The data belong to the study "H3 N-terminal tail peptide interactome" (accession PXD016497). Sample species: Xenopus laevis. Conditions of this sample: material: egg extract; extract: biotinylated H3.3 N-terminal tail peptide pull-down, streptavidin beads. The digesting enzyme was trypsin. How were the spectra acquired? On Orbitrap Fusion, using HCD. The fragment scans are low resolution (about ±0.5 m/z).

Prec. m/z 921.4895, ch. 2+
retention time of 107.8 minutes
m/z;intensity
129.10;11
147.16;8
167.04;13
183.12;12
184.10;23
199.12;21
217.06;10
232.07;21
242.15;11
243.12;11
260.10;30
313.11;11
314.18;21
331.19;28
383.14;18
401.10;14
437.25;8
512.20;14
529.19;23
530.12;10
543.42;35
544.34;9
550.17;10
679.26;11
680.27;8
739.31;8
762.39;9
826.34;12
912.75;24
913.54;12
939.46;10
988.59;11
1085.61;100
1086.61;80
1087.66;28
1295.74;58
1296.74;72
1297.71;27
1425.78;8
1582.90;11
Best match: QMASEPLPPELLEFLK
Match probability: 99%
Formula: C85H136N18O25S
Monoisotopic mass: 1840.9645 Da
Error: -0.0 ppm
Intensity explained: 61%
Bond coverage: 7 of 15
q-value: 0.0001
Protein match: glutathione transferase (gstt1.L, Q6INS0)
Protein positions: 220-235
Species: Xenopus laevis
Observed mass: 1840.964 Da
Order not shown by the fragments: Q1-M2, S4-E5, P6-L7, P9-E10, L11-L15
Interpreted peaks:
mz,ion
147.16,y1
762.39,y6
988.59,y8
1085.61,y9
543.42,y9^2+
1295.74,y11
1582.90,y14
331.19,b3
129.10,y1-H2O
313.11,b3-H2O
314.18,b3-NH3
401.10,b4-NH3
529.19,b5-H2O
739.31,b7-H2O
232.07,a2
242.15,y2-H2O or b2-H2O
243.12,b2-NH3 or y2-NH3
260.10,b2 or y2
912.75,prec-H2O^2+
1086.61,y9 iso1